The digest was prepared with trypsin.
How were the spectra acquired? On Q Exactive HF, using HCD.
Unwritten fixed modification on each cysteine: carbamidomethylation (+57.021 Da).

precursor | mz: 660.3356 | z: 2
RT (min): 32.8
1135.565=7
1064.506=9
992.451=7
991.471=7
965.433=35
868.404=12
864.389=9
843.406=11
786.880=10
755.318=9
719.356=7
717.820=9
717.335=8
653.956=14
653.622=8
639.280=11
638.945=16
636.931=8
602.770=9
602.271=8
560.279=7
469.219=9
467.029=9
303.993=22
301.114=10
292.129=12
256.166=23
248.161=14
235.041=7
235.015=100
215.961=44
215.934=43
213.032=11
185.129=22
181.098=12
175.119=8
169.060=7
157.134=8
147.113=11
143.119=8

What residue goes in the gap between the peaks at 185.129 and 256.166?
Measured gap 71.037 versus residue mass 71.037: a match to alanine (A).

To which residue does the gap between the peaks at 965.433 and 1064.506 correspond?
The residue mass of valine (V) is 99.068, which matches the gap of 99.073.

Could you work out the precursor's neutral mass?
Mass (neutral) 1318.657 Da, computed as (m/z − 1.00728) × 2.

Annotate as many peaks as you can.
965.433	y9
256.166	b3
185.129	b2
248.161	y2
147.113	y1
1064.506	y10
864.389	y8
157.134	a2

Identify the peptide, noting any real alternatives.
* LAAVTCNGVDATK, high

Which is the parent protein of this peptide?
Septin (septin15, A0A8M9PMV4), residues 343 to 355.